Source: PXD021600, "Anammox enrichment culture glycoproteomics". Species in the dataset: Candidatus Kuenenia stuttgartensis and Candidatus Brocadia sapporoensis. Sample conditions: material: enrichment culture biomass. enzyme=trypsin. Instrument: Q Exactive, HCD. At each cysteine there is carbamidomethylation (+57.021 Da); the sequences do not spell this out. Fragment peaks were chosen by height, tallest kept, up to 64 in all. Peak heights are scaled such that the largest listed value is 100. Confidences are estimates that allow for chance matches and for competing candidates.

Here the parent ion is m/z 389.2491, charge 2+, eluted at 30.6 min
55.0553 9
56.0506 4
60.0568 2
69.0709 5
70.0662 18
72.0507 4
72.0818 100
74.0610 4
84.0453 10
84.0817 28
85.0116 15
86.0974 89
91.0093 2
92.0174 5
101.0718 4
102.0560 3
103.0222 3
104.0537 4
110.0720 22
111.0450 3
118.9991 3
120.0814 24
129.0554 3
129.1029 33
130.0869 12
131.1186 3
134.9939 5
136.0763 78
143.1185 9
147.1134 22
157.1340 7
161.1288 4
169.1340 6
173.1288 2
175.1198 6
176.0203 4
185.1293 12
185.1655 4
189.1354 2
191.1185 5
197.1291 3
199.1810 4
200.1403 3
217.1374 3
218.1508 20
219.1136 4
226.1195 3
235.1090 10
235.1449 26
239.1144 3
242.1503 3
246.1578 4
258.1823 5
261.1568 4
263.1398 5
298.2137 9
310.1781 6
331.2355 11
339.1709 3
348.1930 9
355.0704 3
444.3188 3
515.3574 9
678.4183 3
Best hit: VYAIIAK 99%
Modifications: none
Formula: C38H64N8O9
Theoretical neutral mass: 776.4796 Da
Bond coverage: 6 of 6
Taxon: Kuenenia stuttgartiensis
Order taken from the database: none
Annotation: 72.08 (imm V) | 84.08 (imm K-17) | 86.10 (imm L/I) | 129.10 (y1-18) | 130.09 (y1-17) | 136.08 (imm Y) | 147.11 (y1) | 157.13 (int(AI-28)) | 185.13 (int(AI)) | 200.14 (y2-18) | 218.15 (y2) | 235.11 (int(YA)) | 235.14 (a2) | 258.18 (y5^2) | 263.14 (b2) | 298.21 (int(AII)) | 331.24 (y3) | 348.19 (int(YAI)) | 444.32 (y4) | 515.36 (y5) | 678.42 (y6)